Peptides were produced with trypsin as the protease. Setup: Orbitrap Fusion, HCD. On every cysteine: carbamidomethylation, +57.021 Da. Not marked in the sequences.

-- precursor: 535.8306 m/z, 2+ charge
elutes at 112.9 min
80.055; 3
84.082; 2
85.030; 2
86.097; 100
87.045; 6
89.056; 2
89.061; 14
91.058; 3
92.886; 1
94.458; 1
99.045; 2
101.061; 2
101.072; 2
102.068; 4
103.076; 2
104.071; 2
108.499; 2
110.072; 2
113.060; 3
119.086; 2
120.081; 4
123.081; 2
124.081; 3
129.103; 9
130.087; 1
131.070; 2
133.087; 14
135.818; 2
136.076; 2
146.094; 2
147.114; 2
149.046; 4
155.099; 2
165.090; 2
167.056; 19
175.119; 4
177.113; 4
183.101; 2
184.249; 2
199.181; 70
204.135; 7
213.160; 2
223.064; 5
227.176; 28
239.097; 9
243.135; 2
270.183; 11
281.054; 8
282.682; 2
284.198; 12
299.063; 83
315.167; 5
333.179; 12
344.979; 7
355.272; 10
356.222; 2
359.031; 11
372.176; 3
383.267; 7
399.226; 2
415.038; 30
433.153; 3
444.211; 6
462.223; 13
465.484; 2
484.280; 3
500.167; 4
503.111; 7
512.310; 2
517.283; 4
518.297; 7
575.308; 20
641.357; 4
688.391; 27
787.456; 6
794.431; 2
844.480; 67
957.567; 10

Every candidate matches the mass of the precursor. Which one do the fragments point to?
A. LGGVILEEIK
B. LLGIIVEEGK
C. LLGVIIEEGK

Answer: C
Matched b and y fragment ions: 2 for A, 9 for B and 12 for C.

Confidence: high
Peak identities: {"y1": 147.114, "y2": 204.135, "y3": 333.179, "y4": 462.223, "y5": 575.308, "y6": 688.391, "y7": 787.456, "y8": 844.480, "y9": 957.567, "b2": 227.176, "b3": 284.198, "b4": 383.267, "y1-H2O": 129.103, "y1-NH3": 130.087, "y3-H2O": 315.167, "y4-H2O": 444.211, "a2": 199.181, "a4": 355.272, "int(VI)": 213.160, "int(IE)": 243.135, "int(LGV)": 270.183, "int(IIE)": 356.222, "int(IEE)": 372.176, "immonium K-NH3": 84.082, "immonium L/I": 86.097}